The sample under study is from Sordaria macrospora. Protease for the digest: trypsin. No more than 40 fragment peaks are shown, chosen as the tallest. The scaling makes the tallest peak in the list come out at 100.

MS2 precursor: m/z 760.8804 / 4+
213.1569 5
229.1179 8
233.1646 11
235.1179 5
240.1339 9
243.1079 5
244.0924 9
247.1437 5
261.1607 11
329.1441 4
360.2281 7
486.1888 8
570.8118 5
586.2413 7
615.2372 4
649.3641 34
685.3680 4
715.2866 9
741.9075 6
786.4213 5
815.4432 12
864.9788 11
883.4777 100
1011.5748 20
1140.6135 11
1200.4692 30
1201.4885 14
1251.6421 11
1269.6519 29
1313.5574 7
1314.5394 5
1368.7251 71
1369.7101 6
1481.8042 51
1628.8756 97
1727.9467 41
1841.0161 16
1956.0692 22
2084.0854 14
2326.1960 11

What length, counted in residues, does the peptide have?
27 residues in total.

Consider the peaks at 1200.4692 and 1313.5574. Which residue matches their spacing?
The separation is 113.0882, consistent with leucine or isoleucine (L/I) at residue mass 113.0841.

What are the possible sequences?
GVGDQEEGGQQDLVFIVEEKPHPLYTR, firm, 99%

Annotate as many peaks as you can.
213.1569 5 int. LV
229.1179 8 int. DL
233.1646 11 int. FI-CO
235.1179 5 int. PH
240.1339 9 ?
243.1079 5 int. GGQ
244.0924 9 int. DQ
247.1437 5 int. VF
261.1607 11 int. FI
329.1441 4 b4
360.2281 7 int. LVF
486.1888 8 ?
570.8118 5 y9 2+
586.2413 7 b6
615.2372 4 ?
649.3641 34 y5
685.3680 4 ?
715.2866 9 b7
741.9075 6 ?
786.4213 5 y6
815.4432 12 ?
864.9788 11 ?
883.4777 100 y7
1011.5748 20 y8
1140.6135 11 y9
1200.4692 30 b12
1201.4885 14 ?
1251.6421 11 y10-H2O
1269.6519 29 y10
1313.5574 7 b13
1314.5394 5 ?
1368.7251 71 y11
1369.7101 6 ?
1481.8042 51 y12
1628.8756 97 y13
1727.9467 41 y14
1841.0161 16 y15
1956.0692 22 y16
2084.0854 14 y17
2326.1960 11 y20

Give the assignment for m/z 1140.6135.
The ion y9 accounts for m/z 1140.6135: the last 9 residues (EKPHPLYTR), charge 1+.

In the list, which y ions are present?
y5, y6, y7, y8, y9, y10, y11, y12, y13, y14, y15, y16, y17 and y20.